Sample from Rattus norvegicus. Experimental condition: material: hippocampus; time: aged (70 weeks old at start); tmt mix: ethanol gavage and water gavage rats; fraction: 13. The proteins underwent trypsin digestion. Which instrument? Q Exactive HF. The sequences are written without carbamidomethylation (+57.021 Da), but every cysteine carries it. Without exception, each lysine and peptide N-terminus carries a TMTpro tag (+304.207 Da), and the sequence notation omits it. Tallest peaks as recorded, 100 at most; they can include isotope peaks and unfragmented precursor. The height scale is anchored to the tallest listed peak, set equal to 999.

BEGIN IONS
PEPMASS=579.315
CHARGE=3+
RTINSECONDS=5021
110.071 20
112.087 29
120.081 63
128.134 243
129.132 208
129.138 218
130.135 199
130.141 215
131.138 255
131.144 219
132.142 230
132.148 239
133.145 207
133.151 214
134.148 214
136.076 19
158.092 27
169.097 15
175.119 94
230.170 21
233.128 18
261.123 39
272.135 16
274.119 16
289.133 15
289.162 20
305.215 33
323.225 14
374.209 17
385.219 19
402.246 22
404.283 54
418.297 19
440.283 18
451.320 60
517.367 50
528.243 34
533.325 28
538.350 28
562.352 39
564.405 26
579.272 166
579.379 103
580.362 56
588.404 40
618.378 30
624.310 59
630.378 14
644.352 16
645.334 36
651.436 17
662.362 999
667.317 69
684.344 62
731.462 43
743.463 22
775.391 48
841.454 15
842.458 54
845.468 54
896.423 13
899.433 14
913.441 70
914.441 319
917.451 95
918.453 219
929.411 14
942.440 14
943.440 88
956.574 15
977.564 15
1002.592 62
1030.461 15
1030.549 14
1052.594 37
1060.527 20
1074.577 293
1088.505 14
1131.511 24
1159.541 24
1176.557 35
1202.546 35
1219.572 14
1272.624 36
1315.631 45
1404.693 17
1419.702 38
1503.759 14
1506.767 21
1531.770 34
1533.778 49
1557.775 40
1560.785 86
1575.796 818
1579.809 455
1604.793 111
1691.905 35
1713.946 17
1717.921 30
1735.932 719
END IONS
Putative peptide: VLATTFDPYLGGR, carrying a sodium ion in place of a proton (+21.982 Da) at an undetermined site (prob. 90%)
From protein: Heat shock 70 kDa protein 4L (Hspa4l, F7F2F3); Residues: 401-413; Measured neutral mass: 1734.923 Da
Assignments: 175.119 is y1 | 289.162 is y3 | 402.246 is y4 | 662.362 is y6 | 1219.572 is y11 | 404.283 is b1 | 517.367 is b2 | 588.404 is b3 | 1074.577 is b7 | 158.092 is y1-NH3 | 272.135 is y3-NH3 | 385.219 is y4-NH3 | 645.334 is y6-NH3 | 929.411 is y8-NH3 | 1030.461 is y9-NH3 | 1131.511 is y10-NH3 | 1202.546 is y11-NH3 | 1315.631 is y12-NH3 | 1735.932 is precursor | 374.209 is int(PYL) | 112.087 is imm R-NH3 | 120.081 is imm F | 136.076 is imm Y | 305.215 is tag ion | 128.134 is reporter | 129.132 is reporter | 129.138 is reporter | 130.135 is reporter | 130.141 is reporter | 131.138 is reporter | 131.144 is reporter | 132.142 is reporter | 132.148 is reporter | 133.145 is reporter | 133.151 is reporter | 134.148 is reporter